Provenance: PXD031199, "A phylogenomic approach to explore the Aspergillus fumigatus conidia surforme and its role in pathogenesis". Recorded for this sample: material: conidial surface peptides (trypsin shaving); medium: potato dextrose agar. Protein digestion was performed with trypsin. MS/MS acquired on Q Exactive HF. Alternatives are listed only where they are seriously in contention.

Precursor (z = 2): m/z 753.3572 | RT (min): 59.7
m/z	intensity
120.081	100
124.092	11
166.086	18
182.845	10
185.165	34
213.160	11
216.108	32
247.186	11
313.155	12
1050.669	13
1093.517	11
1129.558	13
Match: IVDTARM[Oxidation]FGEGFF
Probability correct: 0.60
Measured neutral mass: 1504.700 Da
Peaks accounted for: y1 (166.09), y2 (313.16), b2 (213.16), b11-CH4SO (1129.56), a2 (185.17), F immonium (120.08)